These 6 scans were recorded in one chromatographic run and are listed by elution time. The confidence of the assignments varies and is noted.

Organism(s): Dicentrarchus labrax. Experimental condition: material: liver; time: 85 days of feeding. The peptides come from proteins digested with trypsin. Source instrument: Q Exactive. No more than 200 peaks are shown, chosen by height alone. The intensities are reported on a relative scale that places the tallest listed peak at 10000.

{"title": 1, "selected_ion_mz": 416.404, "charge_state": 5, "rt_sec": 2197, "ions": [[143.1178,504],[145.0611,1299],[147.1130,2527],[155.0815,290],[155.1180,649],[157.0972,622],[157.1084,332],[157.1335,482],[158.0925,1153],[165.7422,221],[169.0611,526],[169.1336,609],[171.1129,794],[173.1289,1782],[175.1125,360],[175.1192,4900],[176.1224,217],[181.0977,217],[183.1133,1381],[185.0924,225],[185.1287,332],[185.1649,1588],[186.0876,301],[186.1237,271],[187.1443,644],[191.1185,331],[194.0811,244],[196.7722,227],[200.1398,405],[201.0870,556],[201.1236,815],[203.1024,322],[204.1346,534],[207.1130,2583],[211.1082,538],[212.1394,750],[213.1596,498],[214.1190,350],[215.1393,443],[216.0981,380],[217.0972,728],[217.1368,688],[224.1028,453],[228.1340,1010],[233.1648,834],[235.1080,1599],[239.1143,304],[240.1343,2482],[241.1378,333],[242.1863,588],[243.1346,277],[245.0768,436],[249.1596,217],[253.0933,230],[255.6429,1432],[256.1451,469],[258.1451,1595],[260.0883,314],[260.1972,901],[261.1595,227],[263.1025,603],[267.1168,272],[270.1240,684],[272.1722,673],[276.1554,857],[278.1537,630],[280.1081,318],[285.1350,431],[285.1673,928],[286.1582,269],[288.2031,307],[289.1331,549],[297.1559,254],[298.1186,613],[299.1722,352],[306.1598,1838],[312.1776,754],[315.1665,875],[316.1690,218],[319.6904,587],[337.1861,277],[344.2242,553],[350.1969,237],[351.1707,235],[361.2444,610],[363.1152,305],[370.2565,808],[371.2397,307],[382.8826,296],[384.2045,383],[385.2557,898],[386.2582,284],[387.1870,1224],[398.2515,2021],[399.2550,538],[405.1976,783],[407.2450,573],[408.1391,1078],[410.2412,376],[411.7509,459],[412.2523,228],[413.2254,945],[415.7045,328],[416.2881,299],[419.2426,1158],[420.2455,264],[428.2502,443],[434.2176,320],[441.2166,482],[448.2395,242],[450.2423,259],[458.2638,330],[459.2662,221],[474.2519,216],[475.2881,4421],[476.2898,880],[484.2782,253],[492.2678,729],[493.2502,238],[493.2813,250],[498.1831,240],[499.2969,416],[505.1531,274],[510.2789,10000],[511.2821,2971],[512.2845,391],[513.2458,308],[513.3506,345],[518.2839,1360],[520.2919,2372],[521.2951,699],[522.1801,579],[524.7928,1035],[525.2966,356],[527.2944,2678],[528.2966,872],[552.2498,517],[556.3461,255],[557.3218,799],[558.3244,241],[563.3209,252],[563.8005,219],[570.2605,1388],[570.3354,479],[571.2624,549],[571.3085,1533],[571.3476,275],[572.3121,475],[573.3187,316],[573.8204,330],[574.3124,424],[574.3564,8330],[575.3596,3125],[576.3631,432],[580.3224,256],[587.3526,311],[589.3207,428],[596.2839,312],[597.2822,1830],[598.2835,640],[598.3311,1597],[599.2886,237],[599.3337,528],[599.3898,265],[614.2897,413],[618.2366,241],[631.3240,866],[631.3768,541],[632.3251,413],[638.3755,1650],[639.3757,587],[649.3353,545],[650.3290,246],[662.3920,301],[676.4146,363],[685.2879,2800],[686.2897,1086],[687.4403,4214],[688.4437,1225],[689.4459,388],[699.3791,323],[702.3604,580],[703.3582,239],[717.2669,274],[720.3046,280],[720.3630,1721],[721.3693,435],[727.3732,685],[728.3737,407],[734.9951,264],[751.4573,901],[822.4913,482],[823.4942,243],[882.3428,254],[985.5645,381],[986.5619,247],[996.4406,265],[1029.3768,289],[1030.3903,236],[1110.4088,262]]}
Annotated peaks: 175.1192 [y1]; 312.1776 [y2]; 413.2254 [y3]; 510.2789 [y4]; 255.6429 [y4²⁺]; 638.3755 [y5]; 319.6904 [y5²⁺]; 751.4573 [y6]; 822.4913 [y7]; 411.7509 [y7²⁺]; 985.5645 [y8]; 493.2813 [y8²⁺]; 228.1340 [b2]; 299.1722 [b3]; 157.1084 [y1-H2O]; 158.0925 [y1-NH3]; 492.2678 [y4-H2O]; 493.2502 [y4-NH3]; 484.2782 [y8-H2O²⁺]; 211.1082 [b2-NH3]; 200.1398 [a2]; 476.2898 [int(YALK)]; 176.1224 [y1+i]; 256.1451 [y4²⁺+i]; 412.2523 [y7²⁺+i]; 511.2821 [y4+i]; 512.2845 [y4+2i]; 639.3757 [y5+i]; 823.4942 [y7+i]; 986.5619 [y8+i]
Peptide: LNAMYDHTM[Oxidation]YALKPTHR (55%); or LNAM[Oxidation]YDHTMYALKPTHR (40%)

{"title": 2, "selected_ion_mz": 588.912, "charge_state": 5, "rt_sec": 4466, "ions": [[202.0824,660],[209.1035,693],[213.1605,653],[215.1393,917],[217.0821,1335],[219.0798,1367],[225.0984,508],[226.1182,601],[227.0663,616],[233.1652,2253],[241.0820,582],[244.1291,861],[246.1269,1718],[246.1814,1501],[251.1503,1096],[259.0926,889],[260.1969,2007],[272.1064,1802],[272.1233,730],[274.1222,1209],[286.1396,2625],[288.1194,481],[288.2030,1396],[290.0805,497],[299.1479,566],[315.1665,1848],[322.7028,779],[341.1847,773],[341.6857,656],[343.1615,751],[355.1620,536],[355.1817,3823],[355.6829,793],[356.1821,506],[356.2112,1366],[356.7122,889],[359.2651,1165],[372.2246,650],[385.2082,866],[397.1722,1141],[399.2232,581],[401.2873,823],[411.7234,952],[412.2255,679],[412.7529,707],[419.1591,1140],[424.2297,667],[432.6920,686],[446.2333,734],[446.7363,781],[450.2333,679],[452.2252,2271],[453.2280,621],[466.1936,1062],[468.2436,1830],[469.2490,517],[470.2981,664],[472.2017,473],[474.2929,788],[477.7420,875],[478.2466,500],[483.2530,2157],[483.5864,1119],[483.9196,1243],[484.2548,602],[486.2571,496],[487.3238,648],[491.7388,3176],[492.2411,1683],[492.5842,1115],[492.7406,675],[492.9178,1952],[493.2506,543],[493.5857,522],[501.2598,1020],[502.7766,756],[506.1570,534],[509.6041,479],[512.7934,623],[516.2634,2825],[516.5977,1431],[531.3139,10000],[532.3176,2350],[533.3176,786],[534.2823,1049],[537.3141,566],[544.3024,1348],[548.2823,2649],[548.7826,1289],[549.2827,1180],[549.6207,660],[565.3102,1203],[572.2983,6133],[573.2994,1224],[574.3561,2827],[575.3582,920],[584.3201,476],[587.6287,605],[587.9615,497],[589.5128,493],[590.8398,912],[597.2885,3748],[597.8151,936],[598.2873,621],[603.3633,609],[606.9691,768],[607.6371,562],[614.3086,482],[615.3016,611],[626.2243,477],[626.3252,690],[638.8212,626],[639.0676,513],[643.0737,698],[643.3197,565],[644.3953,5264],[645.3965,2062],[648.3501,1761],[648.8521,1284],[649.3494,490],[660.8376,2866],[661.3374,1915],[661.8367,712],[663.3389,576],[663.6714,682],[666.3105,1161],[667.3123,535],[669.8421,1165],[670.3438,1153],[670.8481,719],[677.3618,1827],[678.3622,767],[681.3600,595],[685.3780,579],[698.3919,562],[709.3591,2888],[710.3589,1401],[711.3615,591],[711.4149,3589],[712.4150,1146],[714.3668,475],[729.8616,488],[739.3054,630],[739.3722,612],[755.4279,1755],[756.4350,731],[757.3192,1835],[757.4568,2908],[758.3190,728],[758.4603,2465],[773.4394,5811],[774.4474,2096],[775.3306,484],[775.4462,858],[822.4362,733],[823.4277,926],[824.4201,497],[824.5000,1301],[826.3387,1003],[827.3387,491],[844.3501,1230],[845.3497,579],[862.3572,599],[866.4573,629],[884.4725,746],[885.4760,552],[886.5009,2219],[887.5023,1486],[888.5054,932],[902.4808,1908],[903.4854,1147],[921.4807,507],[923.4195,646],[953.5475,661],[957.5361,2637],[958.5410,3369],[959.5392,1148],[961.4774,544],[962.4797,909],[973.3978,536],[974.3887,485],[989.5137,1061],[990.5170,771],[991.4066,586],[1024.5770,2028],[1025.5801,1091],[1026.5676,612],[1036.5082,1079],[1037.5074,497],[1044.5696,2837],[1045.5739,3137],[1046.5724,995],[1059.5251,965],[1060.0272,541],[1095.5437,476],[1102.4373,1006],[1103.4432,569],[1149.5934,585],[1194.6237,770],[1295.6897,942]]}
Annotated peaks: no ion series assigned
Peptide: unknown

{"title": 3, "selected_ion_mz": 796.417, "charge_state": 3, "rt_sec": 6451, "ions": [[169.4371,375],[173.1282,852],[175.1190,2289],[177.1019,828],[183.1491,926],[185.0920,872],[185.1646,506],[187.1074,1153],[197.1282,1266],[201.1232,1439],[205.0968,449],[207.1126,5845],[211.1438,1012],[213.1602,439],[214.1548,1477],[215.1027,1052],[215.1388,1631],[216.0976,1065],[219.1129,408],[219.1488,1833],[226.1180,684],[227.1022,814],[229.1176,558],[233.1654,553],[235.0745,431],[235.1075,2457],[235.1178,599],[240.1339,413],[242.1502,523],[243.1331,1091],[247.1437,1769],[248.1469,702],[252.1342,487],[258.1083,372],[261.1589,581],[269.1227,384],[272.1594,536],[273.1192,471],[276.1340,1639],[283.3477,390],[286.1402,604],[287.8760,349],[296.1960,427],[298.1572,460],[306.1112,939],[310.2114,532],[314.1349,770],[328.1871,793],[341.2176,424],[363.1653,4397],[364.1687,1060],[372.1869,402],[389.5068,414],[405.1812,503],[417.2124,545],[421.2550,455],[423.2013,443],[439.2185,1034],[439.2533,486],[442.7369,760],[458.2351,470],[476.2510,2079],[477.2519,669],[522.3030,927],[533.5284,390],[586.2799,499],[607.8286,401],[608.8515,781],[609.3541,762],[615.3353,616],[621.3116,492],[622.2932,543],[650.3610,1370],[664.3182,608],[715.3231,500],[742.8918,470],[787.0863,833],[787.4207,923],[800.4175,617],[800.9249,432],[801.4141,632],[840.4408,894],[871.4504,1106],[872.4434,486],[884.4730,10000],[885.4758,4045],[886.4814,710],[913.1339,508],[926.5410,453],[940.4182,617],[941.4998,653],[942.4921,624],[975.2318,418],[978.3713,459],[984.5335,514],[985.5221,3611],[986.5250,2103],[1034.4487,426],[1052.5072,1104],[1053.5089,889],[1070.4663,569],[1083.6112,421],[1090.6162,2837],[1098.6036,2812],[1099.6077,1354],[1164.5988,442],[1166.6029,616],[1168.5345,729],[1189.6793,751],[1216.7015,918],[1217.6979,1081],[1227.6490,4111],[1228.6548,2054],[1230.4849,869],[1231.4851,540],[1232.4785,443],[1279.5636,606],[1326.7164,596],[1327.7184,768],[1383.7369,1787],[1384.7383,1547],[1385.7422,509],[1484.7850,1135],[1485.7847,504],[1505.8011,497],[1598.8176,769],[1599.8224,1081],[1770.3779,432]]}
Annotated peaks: no ion series assigned
Peptide: unknown

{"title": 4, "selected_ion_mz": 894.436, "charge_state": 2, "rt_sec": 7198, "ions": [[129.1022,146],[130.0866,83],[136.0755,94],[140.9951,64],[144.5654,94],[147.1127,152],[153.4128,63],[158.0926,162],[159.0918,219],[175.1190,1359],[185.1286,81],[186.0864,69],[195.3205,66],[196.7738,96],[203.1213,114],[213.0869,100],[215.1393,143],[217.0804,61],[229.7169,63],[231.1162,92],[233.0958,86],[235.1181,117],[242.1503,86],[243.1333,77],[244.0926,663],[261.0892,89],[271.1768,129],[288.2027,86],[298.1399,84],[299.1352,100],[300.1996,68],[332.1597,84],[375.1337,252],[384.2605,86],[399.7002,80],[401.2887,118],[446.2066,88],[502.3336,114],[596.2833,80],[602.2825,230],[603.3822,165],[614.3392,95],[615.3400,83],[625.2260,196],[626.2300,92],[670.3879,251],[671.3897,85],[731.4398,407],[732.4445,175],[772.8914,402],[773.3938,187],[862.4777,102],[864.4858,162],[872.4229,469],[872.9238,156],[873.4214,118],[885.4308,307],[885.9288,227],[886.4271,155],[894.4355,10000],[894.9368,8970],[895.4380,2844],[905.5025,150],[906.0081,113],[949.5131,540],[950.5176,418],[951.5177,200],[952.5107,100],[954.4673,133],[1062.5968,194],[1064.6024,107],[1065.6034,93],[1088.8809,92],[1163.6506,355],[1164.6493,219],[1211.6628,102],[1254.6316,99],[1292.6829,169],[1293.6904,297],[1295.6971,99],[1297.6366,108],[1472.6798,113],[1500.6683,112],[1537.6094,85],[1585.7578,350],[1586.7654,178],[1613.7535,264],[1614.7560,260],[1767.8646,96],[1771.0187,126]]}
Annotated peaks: no ion series assigned
Peptide: not identified

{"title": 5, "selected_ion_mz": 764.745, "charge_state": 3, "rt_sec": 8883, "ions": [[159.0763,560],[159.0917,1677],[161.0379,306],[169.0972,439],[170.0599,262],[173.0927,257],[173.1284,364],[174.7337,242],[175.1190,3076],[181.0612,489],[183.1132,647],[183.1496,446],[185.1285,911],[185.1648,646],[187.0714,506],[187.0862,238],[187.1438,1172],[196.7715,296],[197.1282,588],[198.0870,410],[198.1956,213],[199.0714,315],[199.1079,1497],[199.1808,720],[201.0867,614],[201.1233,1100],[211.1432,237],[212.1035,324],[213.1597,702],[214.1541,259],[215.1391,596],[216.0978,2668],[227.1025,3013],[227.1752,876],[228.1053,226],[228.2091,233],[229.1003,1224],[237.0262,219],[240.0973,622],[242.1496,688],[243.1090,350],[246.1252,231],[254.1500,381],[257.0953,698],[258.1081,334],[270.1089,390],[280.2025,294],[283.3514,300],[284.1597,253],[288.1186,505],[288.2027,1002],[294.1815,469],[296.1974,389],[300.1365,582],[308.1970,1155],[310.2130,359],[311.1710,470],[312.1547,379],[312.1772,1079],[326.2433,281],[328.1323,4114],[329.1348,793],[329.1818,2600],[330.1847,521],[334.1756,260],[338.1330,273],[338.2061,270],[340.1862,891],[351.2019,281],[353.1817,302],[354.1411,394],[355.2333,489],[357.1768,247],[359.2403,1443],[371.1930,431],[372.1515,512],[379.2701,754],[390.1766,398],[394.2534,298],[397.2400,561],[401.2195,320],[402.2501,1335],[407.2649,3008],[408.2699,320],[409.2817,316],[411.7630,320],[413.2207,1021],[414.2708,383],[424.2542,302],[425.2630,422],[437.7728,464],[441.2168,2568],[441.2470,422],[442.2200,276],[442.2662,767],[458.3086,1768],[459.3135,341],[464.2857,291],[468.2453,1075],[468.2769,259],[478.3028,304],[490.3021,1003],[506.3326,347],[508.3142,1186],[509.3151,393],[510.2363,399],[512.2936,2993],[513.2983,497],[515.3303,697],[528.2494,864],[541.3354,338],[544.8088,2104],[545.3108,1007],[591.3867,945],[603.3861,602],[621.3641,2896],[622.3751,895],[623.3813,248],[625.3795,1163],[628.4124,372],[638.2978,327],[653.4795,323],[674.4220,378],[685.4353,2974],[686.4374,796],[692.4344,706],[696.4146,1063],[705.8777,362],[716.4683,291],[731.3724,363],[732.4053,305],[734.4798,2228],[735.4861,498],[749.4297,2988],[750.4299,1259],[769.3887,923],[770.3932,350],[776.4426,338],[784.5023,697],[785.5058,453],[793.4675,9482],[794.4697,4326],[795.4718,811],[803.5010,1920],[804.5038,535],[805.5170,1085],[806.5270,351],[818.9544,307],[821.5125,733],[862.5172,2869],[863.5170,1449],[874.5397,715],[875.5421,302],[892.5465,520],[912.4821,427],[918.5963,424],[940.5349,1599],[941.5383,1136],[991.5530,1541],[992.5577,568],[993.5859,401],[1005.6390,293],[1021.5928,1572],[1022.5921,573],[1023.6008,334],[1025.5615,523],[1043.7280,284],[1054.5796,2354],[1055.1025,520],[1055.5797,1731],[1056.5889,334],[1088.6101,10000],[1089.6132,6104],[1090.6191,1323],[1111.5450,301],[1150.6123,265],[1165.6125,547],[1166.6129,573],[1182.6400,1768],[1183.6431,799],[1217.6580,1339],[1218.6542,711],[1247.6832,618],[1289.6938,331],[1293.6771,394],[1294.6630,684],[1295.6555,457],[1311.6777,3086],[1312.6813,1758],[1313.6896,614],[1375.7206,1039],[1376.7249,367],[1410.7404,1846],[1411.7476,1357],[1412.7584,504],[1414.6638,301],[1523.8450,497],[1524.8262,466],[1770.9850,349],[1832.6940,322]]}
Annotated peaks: no ion series assigned
Peptide: unidentified

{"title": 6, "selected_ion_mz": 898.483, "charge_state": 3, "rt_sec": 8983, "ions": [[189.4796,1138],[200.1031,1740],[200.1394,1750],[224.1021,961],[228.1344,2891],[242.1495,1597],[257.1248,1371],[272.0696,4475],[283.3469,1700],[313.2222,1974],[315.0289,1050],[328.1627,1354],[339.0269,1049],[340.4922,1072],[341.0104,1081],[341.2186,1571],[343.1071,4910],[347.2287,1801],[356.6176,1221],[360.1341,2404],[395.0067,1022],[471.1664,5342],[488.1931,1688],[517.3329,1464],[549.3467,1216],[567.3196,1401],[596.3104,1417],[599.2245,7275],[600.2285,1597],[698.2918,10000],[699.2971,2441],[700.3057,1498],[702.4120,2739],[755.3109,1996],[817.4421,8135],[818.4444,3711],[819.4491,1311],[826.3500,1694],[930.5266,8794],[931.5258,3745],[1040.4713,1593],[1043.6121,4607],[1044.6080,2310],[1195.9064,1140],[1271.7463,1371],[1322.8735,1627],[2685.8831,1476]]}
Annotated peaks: no ion series assigned
Peptide: none found